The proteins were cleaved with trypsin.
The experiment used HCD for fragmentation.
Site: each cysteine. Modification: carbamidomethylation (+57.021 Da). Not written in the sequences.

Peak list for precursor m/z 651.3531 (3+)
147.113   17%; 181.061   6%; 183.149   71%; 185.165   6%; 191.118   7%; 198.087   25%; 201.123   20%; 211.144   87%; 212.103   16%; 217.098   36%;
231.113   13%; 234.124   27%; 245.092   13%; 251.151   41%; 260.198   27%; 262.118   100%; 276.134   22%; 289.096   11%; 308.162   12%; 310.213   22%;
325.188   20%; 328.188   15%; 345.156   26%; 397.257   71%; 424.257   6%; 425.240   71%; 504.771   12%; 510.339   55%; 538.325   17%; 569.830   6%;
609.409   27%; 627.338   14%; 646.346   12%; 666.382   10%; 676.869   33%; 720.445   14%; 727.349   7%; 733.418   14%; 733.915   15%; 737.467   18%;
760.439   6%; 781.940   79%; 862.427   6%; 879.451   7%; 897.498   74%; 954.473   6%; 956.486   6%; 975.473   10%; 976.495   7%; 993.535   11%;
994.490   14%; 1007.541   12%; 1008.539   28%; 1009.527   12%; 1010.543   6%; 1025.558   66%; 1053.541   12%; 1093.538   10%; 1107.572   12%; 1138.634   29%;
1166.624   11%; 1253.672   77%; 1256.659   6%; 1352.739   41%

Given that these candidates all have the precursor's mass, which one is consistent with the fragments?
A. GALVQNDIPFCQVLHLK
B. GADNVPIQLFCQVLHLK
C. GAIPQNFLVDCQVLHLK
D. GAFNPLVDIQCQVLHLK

D fits best. Count of matched b and y ions: 7 for A, 7 for B, 7 for C and 17 for D.

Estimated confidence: firm, 99%
Peak assignments: 262.118 is FN internal; 211.144 is PL internal; 781.940 is y13++; 1253.672 is y10; 897.498 is y7; 183.149 is PL-CO internal; 397.257 is y3; 425.240 is PLVD internal; 1025.558 is y8; 510.339 is y4; 251.151 is LH internal; 1352.739 is y11; 676.869 is y11++; 1138.634 is y9; 1008.539 is y8-NH3; 234.124 is FN-CO internal; 609.409 is y5; 260.198 is y2; 276.134 is b3; 310.213 is PLV internal; 325.188 is NPL internal; 737.467 is y6; 147.113 is y1; 538.325 is PLVDI internal; 212.103 is NP internal; 733.915 is y12++ 13C; 328.188 is LVD internal; 733.418 is y12++; 627.338 is y10++; 720.445 is y6-NH3; 504.771 is y8-NH3++; 289.096 is QC internal; 666.382 is PLVDIQ internal; 569.830 is y9++; 424.257 is NPLV internal